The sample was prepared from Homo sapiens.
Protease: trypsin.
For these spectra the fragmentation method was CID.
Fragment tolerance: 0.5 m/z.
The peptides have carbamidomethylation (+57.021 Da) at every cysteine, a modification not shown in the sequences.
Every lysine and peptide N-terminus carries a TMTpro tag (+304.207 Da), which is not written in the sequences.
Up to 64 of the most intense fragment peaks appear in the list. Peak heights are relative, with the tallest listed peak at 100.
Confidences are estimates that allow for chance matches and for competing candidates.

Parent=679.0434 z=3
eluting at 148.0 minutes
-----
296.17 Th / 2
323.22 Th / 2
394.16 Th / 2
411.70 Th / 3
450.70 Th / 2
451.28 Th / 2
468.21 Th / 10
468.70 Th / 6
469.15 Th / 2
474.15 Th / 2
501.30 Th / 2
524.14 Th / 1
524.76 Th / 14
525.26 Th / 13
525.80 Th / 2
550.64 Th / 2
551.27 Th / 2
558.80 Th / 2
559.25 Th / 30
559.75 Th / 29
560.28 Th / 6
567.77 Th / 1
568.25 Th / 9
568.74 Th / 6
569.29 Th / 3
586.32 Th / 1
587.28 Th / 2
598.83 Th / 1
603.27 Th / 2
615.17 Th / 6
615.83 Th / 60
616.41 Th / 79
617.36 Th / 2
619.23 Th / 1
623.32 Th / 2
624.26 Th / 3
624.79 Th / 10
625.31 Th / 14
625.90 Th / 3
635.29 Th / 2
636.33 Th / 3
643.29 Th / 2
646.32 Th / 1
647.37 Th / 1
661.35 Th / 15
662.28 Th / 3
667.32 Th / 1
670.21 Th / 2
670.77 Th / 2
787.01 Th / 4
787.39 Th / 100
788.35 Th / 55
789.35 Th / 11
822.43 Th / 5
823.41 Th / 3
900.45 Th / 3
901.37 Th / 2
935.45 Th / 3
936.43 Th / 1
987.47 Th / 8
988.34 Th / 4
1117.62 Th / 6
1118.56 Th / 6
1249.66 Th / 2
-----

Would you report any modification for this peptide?
No modifications to list.

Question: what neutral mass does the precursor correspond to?
Taking the proton mass 1.00728 off the m/z and then multiplying by 3 gives 2034.108 Da.

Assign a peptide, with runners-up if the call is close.
SPFWILSIPSEDIAR (firm, 99%)

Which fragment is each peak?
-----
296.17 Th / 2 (unassigned)
323.22 Th / 2 (unassigned)
394.16 Th / 2 (unassigned)
411.70 Th / 3 (unassigned)
450.70 Th / 2 (unassigned)
451.28 Th / 2 (unassigned)
468.21 Th / 10 (b5^2)
468.70 Th / 6 (unassigned)
469.15 Th / 2 (unassigned)
474.15 Th / 2 (unassigned)
501.30 Th / 2 (unassigned)
524.14 Th / 1 (unassigned)
524.76 Th / 14 (b6^2)
525.26 Th / 13 (unassigned)
525.80 Th / 2 (unassigned)
550.64 Th / 2 (unassigned)
551.27 Th / 2 (unassigned)
558.80 Th / 2 (unassigned)
559.25 Th / 30 (b7-18^2)
559.75 Th / 29 (unassigned)
560.28 Th / 6 (unassigned)
567.77 Th / 1 (unassigned)
568.25 Th / 9 (b7^2)
568.74 Th / 6 (unassigned)
569.29 Th / 3 (unassigned)
586.32 Th / 1 (unassigned)
587.28 Th / 2 (unassigned)
598.83 Th / 1 (unassigned)
603.27 Th / 2 (unassigned)
615.17 Th / 6 (unassigned)
615.83 Th / 60 (b8-18^2)
616.41 Th / 79 (unassigned)
617.36 Th / 2 (unassigned)
619.23 Th / 1 (unassigned)
623.32 Th / 2 (unassigned)
624.26 Th / 3 (unassigned)
624.79 Th / 10 (unassigned)
625.31 Th / 14 (b8^2)
625.90 Th / 3 (unassigned)
635.29 Th / 2 (unassigned)
636.33 Th / 3 (b3)
643.29 Th / 2 (unassigned)
646.32 Th / 1 (unassigned)
647.37 Th / 1 (unassigned)
661.35 Th / 15 (unassigned)
662.28 Th / 3 (unassigned)
667.32 Th / 1 (unassigned)
670.21 Th / 2 (unassigned)
670.77 Th / 2 (unassigned)
787.01 Th / 4 (unassigned)
787.39 Th / 100 (y7)
788.35 Th / 55 (y7+i)
789.35 Th / 11 (unassigned)
822.43 Th / 5 (unassigned)
823.41 Th / 3 (unassigned)
900.45 Th / 3 (y8)
901.37 Th / 2 (y8+i)
935.45 Th / 3 (b5)
936.43 Th / 1 (b5+i)
987.47 Th / 8 (y9)
988.34 Th / 4 (y9+i)
1117.62 Th / 6 (b7-18)
1118.56 Th / 6 (unassigned)
1249.66 Th / 2 (unassigned)
-----